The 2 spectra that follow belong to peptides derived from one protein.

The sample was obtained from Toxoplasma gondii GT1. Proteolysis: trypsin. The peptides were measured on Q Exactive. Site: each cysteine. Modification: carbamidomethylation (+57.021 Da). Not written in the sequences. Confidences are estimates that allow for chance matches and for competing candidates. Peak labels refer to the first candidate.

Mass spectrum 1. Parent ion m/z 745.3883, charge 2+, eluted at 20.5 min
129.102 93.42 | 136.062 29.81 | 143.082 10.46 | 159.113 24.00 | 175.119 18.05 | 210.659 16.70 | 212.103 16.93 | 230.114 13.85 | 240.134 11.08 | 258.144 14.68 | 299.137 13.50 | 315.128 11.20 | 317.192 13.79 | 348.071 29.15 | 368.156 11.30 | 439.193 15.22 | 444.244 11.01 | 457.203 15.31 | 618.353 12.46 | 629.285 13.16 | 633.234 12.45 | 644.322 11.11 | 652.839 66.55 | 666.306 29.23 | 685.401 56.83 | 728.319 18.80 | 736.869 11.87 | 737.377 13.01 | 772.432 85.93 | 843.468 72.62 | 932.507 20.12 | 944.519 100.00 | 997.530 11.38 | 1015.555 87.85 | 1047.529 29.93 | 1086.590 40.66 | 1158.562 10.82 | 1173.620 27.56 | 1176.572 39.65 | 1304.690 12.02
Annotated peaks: y10 (944.519); y11 (1015.555); y8 (772.432); y9 (843.468); y7 (685.401); y12 (1086.590); y13 (1173.620); y1 (175.119); b3-H2O (212.103); b6-H2O (457.203); b3 (230.114); y3 (317.192); b4-H2O (299.137); b8-H2O (629.285); precursor-NH3 2+ 13C (737.377); precursor-NH3 2+ (736.869); b2 (143.082)
Match: AASSSAATASPTAVAAR
Estimated confidence: secure

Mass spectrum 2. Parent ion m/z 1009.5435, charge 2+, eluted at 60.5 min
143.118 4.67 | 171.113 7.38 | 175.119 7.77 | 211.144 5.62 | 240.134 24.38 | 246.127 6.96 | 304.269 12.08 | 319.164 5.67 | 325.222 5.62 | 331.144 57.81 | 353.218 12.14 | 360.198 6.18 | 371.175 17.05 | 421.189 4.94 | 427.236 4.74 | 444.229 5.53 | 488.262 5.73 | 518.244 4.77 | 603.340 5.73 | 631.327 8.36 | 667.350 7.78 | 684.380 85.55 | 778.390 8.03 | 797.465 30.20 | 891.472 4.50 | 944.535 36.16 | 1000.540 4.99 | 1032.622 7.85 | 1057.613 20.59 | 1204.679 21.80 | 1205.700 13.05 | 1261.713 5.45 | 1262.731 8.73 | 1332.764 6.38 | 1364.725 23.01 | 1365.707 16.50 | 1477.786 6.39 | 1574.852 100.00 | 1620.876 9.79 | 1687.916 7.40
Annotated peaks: y13 (1574.852); y6 (684.380); b3 (331.144); y8 (944.535); y7 (797.465); y11 (1364.725); y10 (1204.679); y9 (1057.613); int(CLP) (371.175); int(PLCFL) (631.327); y6-NH3 (667.350); y1 (175.119); y14 (1687.916); b2 (171.113); y12 (1477.786); y3 (360.198); y4 (488.262); int(LP) (211.144); b4 (444.229); precursor-H2O 2+ (1000.540); int(LCF) (421.189); int(PLCF) (518.244); a2 (143.118)
Match: AVCLPLCFLFLPVQGQR
Estimated confidence: secure

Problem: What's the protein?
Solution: E3 ubiquitin-protein ligase listerin (TGGT1_264860, S7VP61).